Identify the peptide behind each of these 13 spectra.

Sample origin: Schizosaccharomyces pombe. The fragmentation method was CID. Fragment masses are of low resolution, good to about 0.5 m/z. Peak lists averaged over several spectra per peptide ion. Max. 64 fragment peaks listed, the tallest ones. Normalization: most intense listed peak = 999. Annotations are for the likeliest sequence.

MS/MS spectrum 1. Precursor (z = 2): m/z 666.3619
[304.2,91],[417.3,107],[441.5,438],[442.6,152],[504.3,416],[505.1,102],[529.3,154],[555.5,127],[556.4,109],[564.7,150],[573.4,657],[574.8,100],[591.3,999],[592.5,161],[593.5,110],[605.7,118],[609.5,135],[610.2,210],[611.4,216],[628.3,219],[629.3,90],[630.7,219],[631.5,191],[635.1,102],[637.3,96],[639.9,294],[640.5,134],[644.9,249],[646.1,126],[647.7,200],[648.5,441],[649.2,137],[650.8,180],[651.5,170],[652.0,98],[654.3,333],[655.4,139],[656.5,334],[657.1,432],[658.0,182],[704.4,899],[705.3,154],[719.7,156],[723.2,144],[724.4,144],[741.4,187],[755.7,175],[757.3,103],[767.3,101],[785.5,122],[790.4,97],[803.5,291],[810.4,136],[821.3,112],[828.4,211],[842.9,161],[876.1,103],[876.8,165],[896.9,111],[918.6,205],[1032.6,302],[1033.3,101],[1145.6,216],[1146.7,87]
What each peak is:
ion	m/z
y2 +ER	304.2
y3 +L	417.3
y4 +S	504.3
y5 +S	591.3
y6 +L	704.4
y7 +V	803.5
y8 +D	918.6
y9 +N	1032.6
y10 +L	1145.6
y10²⁺	573.4
b5	529.3
b6 +V	628.3
b7 +L	741.4
b8 +S	828.4
y7-H2O	785.5
b8-H2O	810.4
prec-H2O²⁺	657.1
y4+i	505.1
b6+i	629.3
y6+i	705.3
y10+i	1146.7
Best hit: SVLNDVLSSLER
Assignment confidence: firm, 99%
Molecular formula: C56H98N16O21
Calculated mass: 1330.7092 Da
Bonds covered: 9 of 11
Residues whose order the peaks leave open: S1-V2, E11-R12

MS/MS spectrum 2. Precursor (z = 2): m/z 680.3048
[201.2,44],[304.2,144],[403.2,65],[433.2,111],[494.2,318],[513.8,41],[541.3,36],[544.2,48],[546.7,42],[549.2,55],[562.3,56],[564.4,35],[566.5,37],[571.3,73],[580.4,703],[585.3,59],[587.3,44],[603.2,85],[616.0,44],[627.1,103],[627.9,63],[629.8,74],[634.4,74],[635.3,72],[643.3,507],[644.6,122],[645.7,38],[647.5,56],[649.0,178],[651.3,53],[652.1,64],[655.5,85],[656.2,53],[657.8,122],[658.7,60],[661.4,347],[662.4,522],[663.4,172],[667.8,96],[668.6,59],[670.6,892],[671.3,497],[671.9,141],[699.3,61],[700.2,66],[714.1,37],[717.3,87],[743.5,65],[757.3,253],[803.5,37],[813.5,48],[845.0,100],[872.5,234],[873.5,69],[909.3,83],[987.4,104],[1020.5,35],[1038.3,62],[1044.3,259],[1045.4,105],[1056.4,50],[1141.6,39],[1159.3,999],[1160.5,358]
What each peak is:
ion	m/z
y2 +ER	304.2
y3 +E	433.2
y5 +PI	643.3
y6 +N	757.3
y7 +D	872.5
y8 +D	987.4
y8²⁺	494.2
y9 +G	1044.3
y10 +D	1159.3
y10²⁺	580.4
y11²⁺ +V	629.8
b2 +TV	201.2
b6	603.2
b7 +N	717.3
b10 +PIE	1056.4
b6-H2O	585.3
b7-H2O	699.3
b7-NH3	700.2
b9-H2O	909.3
b10-H2O	1038.3
prec-H2O²⁺	671.3
y7+i	873.5
y9+i	1045.4
y10+i	1160.5
Best hit: TVDGDDNPIEER
Assignment confidence: firm, 99%
Molecular formula: C54H86N16O25
Calculated mass: 1358.5950 Da
Bonds covered: 9 of 11
Residues whose order the peaks leave open: P8-I9, E11-R12

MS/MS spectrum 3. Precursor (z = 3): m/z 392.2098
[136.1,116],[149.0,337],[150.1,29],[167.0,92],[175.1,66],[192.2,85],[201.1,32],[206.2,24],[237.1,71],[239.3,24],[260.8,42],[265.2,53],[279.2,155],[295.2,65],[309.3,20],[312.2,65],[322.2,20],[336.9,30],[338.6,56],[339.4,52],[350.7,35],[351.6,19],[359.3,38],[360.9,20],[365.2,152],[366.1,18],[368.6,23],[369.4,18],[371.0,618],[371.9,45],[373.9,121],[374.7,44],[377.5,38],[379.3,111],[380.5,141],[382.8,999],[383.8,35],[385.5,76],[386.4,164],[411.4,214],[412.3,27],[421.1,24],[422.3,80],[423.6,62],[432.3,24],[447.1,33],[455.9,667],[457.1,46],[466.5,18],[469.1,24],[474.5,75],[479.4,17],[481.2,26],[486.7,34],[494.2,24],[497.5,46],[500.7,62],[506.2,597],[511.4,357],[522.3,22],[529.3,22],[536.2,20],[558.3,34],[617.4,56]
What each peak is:
ion	m/z
y1 +R	175.1
y2 +H	312.2
y3 +V	411.4
y4 +M(+15.99)	558.3
y7²⁺ +RPV	455.9
y8²⁺ +T	506.2
b2 +YT	265.2
b5 +RPV	617.4
b6²⁺ +M(+15.99)	382.8
b6-H2O²⁺	373.9
a2	237.1
prec-H2O³⁺	386.4
immonium Y	136.1
y3+i	412.3
Best hit: YTRPVM(+15.99)VHR
Assignment confidence: firm, 99%
Molecular formula: C51H83N17O13S
Calculated mass: 1173.6077 Da
Bonds covered: 6 of 8
Residues whose order the peaks leave open: R3-V5

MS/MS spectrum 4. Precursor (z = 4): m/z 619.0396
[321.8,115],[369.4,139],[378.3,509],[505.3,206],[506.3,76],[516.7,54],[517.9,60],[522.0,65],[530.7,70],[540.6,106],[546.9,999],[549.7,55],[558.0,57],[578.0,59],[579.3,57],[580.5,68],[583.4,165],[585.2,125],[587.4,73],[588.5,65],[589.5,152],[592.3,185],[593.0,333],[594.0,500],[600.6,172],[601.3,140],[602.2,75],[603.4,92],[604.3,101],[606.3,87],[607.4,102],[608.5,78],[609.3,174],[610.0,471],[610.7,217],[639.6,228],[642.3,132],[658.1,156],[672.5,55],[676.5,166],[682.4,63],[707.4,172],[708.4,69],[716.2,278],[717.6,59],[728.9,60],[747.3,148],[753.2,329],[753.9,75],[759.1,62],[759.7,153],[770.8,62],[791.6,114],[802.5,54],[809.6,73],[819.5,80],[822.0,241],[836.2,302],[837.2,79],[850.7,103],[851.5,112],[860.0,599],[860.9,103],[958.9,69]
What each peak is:
ion	m/z
y5	505.3
y6 +H	642.3
y6²⁺	321.8
y7²⁺ +I	378.3
y11²⁺	600.6
y12²⁺ +D	658.1
y13²⁺ +V	707.4
y15²⁺ +SH	819.5
y15³⁺	546.9
y16³⁺ +D	585.2
y17³⁺ +Y	639.6
y19³⁺ +TE	716.2
y21³⁺ +PE	791.6
b7	836.2
b9²⁺ +SH	530.7
b14²⁺	802.5
b15²⁺ +D	860.0
y5+i	506.3
b7+i	837.2
Best hit: TPETEYDSHVDSIEDIHSLASK
Assignment confidence: firm, 99%
Molecular formula: C105H161N27O42
Calculated mass: 2472.1292 Da
Bonds covered: 12 of 21
Residues whose order the peaks leave open: P2-E3, T4-E5, S8-H9, S12-E14, S18-K22

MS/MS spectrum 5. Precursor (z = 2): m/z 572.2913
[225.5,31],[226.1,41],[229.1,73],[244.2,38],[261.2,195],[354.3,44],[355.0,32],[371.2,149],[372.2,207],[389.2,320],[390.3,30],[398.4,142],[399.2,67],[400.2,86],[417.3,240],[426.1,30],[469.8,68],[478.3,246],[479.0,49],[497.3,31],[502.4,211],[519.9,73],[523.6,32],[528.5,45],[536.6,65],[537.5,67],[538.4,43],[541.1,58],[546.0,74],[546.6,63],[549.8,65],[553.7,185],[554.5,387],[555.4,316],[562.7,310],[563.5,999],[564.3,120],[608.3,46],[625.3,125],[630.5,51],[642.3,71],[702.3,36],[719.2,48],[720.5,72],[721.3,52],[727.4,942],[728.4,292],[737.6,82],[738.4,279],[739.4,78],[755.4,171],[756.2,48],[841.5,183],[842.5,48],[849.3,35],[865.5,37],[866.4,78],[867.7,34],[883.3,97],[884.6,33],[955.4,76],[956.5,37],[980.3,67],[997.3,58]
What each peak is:
ion	m/z
y2 +NK	261.2
y3 +Q	389.2
y4 +I	502.4
y5 +Q	630.5
y6 +P	727.4
y7 +N	841.5
y8²⁺ +N	478.3
b4	417.3
b6 +PQ	642.3
b7 +I	755.4
y2-NH3	244.2
y3-H2O	371.2
y3-NH3	372.2
b4-NH3	400.2
b5-NH3	497.3
b6-NH3	625.3
b7-NH3	738.4
b8-H2O	865.5
b8-NH3	866.4
prec-H2O²⁺	563.5
y3+i	390.3
y6+i	728.4
b7-NH3+i	739.4
y7+i	842.5
Best hit: STNNPQIQNK
Assignment confidence: firm, 99%
Molecular formula: C46H78N16O18
Calculated mass: 1142.5680 Da
Bonds covered: 7 of 9
Residues whose order the peaks leave open: S1-T2, N9-K10

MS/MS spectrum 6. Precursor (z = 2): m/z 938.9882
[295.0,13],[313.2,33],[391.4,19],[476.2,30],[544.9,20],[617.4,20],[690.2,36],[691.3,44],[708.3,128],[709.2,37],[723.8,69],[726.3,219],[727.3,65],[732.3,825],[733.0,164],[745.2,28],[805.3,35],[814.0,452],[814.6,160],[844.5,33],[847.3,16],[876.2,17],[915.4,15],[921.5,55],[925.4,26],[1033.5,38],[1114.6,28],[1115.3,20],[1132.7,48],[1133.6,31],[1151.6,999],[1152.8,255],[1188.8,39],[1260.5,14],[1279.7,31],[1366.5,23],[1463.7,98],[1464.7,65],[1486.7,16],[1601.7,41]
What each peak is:
ion	m/z
y5	617.4
y7 +VQ	844.5
y10 +PPI	1151.6
y11 +Q	1279.7
y13 +PS	1463.7
y13²⁺	732.3
y14²⁺ +Y	814.0
b6	726.3
b9 +PPI	1033.5
b10 +V	1132.7
b13 +QLL	1486.7
b14 +D	1601.7
b6-H2O	708.3
b7-H2O	805.3
b10-H2O	1114.6
y13+i	1464.7
Best hit: SYYPSQPPIVQLLDEK
Assignment confidence: firm, 99%
Molecular formula: C87H133N19O27
Calculated mass: 1875.9618 Da
Bonds covered: 9 of 15
Residues whose order the peaks leave open: S1-Y2, P4-S5, P7-I9, E15-K16

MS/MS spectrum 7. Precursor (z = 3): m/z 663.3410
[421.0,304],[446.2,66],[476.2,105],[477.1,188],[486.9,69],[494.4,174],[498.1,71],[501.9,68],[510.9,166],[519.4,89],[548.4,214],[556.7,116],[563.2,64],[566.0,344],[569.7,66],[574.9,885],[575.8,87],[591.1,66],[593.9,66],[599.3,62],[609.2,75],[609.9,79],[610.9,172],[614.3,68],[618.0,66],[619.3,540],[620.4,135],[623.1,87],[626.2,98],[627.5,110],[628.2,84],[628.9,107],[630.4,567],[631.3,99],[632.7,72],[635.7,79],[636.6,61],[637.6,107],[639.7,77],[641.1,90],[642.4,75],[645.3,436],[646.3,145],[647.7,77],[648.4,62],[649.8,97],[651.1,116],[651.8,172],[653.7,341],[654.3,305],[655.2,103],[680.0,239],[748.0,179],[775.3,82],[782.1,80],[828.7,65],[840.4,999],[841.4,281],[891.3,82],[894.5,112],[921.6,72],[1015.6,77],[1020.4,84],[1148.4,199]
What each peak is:
ion	m/z
y6	630.4
y8 +PI	840.4
y8²⁺	421.0
y12²⁺	642.4
y14²⁺ +PN	748.0
b5	494.4
b9	891.3
b10 +E	1020.4
b10²⁺	510.9
b11 +Q	1148.4
b11²⁺	574.9
b13²⁺ +PI	680.0
b16²⁺ +PSL	828.7
b18²⁺ +GE	921.6
b11-H2O²⁺	566.0
b12-H2O²⁺	614.3
y6+i	631.3
y8+i	841.4
Best hit: VHGTVPNADEQPIPSLGEK
Assignment confidence: firm, 99%
Molecular formula: C86H138N24O30
Calculated mass: 1987.0011 Da
Bonds covered: 8 of 18
Residues whose order the peaks leave open: V1-V5, P6-N7, A8-D9, P12-I13, P14-L16, G17-E18

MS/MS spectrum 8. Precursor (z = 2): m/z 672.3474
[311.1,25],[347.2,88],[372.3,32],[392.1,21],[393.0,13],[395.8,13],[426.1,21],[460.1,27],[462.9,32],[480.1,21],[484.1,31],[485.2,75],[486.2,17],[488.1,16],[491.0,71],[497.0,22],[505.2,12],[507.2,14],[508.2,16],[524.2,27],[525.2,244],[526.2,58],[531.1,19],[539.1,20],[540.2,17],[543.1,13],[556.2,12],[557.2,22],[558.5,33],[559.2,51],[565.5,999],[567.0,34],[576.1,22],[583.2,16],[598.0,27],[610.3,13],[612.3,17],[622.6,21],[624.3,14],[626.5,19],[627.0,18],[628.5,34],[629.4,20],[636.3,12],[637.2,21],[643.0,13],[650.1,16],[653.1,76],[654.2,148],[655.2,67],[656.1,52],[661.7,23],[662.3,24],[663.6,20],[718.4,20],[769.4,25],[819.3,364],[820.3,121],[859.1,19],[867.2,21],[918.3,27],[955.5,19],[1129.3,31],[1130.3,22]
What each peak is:
ion	m/z
y4	480.1
y7 +PIE	819.3
y8 +V	918.3
y10²⁺ +PN	565.5
b4	426.1
b5 +V	525.2
a5	497.0
b5+i	526.2
y7+i	820.3
Best hit: VDPNVPIETTMK
Assignment confidence: good, 90%
Molecular formula: C58H98N14O20S
Calculated mass: 1342.6803 Da
Bonds covered: 4 of 11
Residues whose order the peaks leave open: V1-D2, P3-N4, P6-E8, T9-K12

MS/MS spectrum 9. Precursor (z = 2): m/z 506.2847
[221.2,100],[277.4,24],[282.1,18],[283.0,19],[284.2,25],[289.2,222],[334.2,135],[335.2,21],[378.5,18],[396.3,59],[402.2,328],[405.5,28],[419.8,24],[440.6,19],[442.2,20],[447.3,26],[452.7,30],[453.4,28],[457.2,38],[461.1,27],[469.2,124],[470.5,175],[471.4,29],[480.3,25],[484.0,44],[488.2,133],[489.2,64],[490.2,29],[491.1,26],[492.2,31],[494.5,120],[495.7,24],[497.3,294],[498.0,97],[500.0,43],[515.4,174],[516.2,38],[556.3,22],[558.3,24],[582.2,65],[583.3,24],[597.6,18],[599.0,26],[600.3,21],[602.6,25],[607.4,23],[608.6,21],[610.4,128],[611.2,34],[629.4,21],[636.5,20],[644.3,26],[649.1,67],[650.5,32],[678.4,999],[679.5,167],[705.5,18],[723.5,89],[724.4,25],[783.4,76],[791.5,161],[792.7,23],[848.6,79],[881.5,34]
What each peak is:
ion	m/z
y2 +NR	289.2
y3 +L	402.2
y4 +I	515.4
y5 +Y	678.4
y6 +I	791.5
y6²⁺	396.3
y7 +G	848.6
b2 +YG	221.2
b3 +I	334.2
b5 +YI	610.4
b6 +L	723.5
b6-H2O	705.5
y5+i	679.5
b6+i	724.4
Best hit: YGIYILNR
Assignment confidence: firm, 99%
Molecular formula: C48H74N12O12
Calculated mass: 1010.5549 Da
Bonds covered: 6 of 7
Residues whose order the peaks leave open: N7-R8

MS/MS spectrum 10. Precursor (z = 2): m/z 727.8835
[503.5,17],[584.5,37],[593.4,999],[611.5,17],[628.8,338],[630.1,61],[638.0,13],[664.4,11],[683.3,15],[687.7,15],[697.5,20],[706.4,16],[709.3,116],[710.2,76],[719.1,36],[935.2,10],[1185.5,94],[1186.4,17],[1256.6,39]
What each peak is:
ion	m/z
y11	1185.5
y11²⁺	593.4
y12 +A	1256.6
y12²⁺	628.8
y11-H2O²⁺	584.5
y11+i	1186.4
Best hit: VVAPPNASSELQSR
Assignment confidence: good, 90%
Molecular formula: C61H103N19O22
Calculated mass: 1453.7525 Da
Bonds covered: 2 of 13
Residues whose order the peaks leave open: P4-R14

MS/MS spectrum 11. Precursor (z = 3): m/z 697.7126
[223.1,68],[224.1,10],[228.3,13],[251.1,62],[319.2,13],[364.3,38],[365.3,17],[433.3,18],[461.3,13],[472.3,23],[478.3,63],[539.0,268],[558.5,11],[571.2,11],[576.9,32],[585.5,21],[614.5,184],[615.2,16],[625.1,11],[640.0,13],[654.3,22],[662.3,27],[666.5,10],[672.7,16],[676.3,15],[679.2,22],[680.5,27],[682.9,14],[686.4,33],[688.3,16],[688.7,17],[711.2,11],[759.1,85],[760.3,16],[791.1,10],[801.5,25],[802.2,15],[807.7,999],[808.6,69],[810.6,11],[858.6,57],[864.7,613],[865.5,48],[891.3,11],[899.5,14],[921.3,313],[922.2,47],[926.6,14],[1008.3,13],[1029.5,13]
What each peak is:
ion	m/z
y4	472.3
y5 +I	585.5
y13²⁺	759.1
y14²⁺ +P	807.7
y14³⁺	539.0
y15²⁺ +N	864.7
y15³⁺	576.9
y16²⁺ +I	921.3
y16³⁺	614.5
b2 +SY	251.1
b3 +I	364.3
b4 +N	478.3
b14-H2O²⁺	801.5
a2	223.1
Best hit: SYINPPIEQIVHDIPTVR
Assignment confidence: firm, 99%
Molecular formula: C95H151N25O28
Calculated mass: 2090.1160 Da
Bonds covered: 6 of 17
Residues whose order the peaks leave open: S1-Y2, P6-D13, P15-R18

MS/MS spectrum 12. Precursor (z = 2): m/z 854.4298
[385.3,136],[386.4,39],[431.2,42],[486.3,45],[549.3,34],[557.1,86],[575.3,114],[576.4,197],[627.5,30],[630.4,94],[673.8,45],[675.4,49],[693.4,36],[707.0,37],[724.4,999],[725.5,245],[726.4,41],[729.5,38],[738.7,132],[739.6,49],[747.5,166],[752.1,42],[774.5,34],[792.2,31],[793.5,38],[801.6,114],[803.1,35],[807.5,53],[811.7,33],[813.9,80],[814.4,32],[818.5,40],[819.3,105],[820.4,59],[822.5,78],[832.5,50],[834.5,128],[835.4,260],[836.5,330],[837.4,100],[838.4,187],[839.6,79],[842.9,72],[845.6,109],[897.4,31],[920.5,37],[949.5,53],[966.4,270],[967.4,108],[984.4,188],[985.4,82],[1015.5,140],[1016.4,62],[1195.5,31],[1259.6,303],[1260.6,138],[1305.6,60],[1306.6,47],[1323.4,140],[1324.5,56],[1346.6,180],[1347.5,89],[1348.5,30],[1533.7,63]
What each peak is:
ion	m/z
y3 +PIR	385.3
y6 +PNQ	724.4
y8 +YQ	1015.5
y10 +PF	1259.6
y10²⁺	630.4
y11 +S	1346.6
y11²⁺	673.8
y12²⁺ +M(+15.99)	747.5
b6	693.4
b8 +YQ	984.4
b10 +PN	1195.5
b13 +QPI	1533.7
y7-NH3	835.4
b4-H2O	431.2
b6-H2O	675.4
b7-H2O	838.4
b8-H2O	966.4
b11-H2O	1305.6
prec-H2O²⁺	845.6
y3+i	386.4
y6+i	725.5
b7-H2O+i	839.6
b8+i	985.4
y8+i	1016.4
y10+i	1260.6
y11+i	1347.5
Best hit: TLM(+15.99)SPFYQPNQPIR
Assignment confidence: firm, 99%
Molecular formula: C77H118N20O22S
Calculated mass: 1706.8450 Da
Bonds covered: 8 of 13
Residues whose order the peaks leave open: T1-L2, P5-F6, Y7-Q8, P9-N10, P12-I13

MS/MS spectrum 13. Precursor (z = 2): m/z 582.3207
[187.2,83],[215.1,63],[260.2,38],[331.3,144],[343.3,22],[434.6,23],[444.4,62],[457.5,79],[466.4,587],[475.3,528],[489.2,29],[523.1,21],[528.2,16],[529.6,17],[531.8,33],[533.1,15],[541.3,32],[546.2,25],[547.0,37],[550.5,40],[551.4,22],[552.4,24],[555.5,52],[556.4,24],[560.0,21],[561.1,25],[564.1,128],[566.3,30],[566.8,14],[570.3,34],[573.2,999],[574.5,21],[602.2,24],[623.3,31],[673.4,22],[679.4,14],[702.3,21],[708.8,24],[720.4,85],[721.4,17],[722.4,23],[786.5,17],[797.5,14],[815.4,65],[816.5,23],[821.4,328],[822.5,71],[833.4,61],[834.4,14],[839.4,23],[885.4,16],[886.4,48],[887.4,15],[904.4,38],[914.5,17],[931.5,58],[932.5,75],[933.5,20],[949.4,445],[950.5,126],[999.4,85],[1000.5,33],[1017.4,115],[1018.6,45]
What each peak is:
ion	m/z
y2 +LK	260.2
y3 +A	331.3
y7	821.4
y8 +Q	949.4
y8²⁺	475.3
y9²⁺ +L	531.8
b2 +TL	215.1
b3 +Q	343.3
b7	833.4
b8 +A	904.4
b9 +L	1017.4
y8-H2O	931.5
y8-NH3	932.5
y8-H2O²⁺	466.4
b7-H2O	815.4
b8-H2O	886.4
b9-H2O	999.4
a2	187.2
y6 or b6	720.4
y7+i	822.5
b7+i	834.4
y8-NH3+i	933.5
y8+i	950.5
b9+i	1018.6
Best hit: TLQTM(+15.99)EIALK
Assignment confidence: firm, 99%
Molecular formula: C50H90N12O17S
Calculated mass: 1162.6268 Da
Bonds covered: 6 of 9
Residues whose order the peaks leave open: T4-I7